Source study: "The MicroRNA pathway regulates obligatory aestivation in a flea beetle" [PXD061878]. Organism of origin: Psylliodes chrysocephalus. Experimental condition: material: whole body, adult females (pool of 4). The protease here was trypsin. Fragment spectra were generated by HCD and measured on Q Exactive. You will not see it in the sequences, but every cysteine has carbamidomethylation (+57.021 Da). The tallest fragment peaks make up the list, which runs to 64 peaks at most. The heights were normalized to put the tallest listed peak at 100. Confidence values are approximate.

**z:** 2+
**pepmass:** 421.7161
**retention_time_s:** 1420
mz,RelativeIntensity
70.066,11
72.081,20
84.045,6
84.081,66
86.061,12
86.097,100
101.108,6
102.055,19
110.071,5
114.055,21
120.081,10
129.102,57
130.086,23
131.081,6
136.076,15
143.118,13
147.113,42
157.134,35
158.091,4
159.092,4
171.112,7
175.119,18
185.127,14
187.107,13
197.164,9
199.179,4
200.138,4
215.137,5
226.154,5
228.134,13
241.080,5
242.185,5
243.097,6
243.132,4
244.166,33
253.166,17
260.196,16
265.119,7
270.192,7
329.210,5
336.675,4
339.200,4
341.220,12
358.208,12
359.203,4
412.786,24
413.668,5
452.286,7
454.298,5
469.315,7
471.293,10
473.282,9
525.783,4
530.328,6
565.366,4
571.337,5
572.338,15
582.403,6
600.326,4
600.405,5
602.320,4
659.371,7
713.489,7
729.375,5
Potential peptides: {"[Acetyl]-AEEINPK": "confident"}
Modifications: acetylation on the N-terminus; Elemental formula: C36H59N9O14; Calculated monoisotopic mass: 841.4181 Da; Precursor error: -0.6 ppm; Matched intensity: 51%; Bond coverage: 6 of 6; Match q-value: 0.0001; From protein: Ribosomal protein eL8/eL30/eS12/Gadd45 domain-containing protein (PSYICH_LOCUS1040, A0A9P0C8V3); Protein's organism: Psylliodes chrysocephalus; Neutral mass: 841.418 Da; Residues the ladder does not order: none
Interpreted peaks: 147.113 = y_1 | 244.166 = y_2 | 358.208 = y_3 | 471.293 = y_4 | 729.375 = y_6 | 114.055 = b_1 | 243.097 = b_2 | 129.102 = y_1-H2O | 130.086 = y_1-NH3 | 226.154 = y_2-H2O | 86.061 = a_1 | 70.066 = imm. P | 84.045 = imm. E-H2O | 84.081 = imm. K-NH3 | 86.097 = imm. L/I | 101.108 = imm. K | 102.055 = imm. E